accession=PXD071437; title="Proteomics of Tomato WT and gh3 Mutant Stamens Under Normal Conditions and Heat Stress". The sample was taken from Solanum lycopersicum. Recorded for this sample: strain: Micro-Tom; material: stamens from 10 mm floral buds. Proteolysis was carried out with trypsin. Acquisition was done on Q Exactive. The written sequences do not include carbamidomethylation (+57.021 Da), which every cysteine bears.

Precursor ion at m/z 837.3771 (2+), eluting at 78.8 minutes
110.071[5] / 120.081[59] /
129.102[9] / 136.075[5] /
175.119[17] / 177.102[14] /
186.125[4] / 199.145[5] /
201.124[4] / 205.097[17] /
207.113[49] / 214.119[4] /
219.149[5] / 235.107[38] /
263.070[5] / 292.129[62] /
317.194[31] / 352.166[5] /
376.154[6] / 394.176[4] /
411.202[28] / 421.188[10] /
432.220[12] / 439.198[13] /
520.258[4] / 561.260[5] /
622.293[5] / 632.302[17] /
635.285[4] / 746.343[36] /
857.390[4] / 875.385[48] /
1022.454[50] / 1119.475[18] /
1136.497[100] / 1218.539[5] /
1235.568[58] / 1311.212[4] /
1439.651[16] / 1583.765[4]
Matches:
- SFGFVNFENAEDAAR (prob. 90%)
Mods: none
Molecular formula: C74H104N20O25
Calculated monoisotopic mass: 1672.7481 Da
Mass error: -5.1 ppm
Matched intensity: 92%
Order not shown by the fragments: S1-F2
Matched peaks:
110.071[5] <?> / 120.081[59] <imm. F> /
129.102[9] <?> / 136.075[5] <?> /
175.119[17] <y1> / 177.102[14] <int(FG-CO)> /
186.125[4] <int(VN-CO)> / 199.145[5] <?> /
201.124[4] <?> / 205.097[17] <int(FG)> /
207.113[49] <a2> / 214.119[4] <int(VN)> /
219.149[5] <?> / 235.107[38] <b2> /
263.070[5] <?> / 292.129[62] <b3> /
317.194[31] <y3> / 352.166[5] <int(FGF)> /
376.154[6] <?> / 394.176[4] <?> /
411.202[28] <a4> / 421.188[10] <b4-H2O> /
432.220[12] <y4> / 439.198[13] <b4> /
520.258[4] <b5-H2O> / 561.260[5] <y5> /
622.293[5] <?> / 632.302[17] <y6> /
635.285[4] <b6-NH3> / 746.343[36] <y7> /
857.390[4] <?> / 875.385[48] <y8> /
1022.454[50] <y9> / 1119.475[18] <y10-NH3> /
1136.497[100] <y10> / 1218.539[5] <y11-NH3> /
1235.568[58] <y11> / 1311.212[4] <?> /
1439.651[16] <y13> / 1583.765[4] <?>